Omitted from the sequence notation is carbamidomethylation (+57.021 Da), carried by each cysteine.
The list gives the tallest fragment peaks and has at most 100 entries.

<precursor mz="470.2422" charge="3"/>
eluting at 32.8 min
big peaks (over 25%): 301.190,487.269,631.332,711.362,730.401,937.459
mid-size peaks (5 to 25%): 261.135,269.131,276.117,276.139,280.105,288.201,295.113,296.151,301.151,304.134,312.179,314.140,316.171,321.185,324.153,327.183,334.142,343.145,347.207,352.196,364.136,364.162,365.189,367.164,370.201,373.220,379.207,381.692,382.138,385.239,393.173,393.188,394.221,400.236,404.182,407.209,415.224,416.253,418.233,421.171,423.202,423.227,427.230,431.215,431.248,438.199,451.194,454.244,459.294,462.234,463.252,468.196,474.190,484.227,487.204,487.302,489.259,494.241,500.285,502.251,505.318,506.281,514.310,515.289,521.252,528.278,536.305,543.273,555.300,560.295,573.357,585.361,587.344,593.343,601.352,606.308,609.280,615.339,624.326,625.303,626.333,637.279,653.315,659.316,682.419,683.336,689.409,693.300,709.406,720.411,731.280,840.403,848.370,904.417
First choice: FLPNPESHWGPK - 0.99
Modifications: none
Calculated mass: 1407.6935 Da
Error: +8.0 ppm
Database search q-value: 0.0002
Taxon: Hordeum vulgare
Observed mass: 1407.705 Da
Stretches of unproven order: L2-N4, G10-K12
Interpreted peaks:
301.190: y3
438.199: internal PNPE
451.194: internal PESH
454.244: b4-H2O
487.269: y4
624.326: y5
631.332: y11^2
637.279: internal PESHW
711.362: y6
840.403: y7
937.459: y8

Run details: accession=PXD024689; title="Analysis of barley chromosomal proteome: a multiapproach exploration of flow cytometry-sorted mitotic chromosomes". Biological source: Hordeum vulgare. The sample: strain: Morex. The proteins were cleaved with trypsin. Instrument: maXis.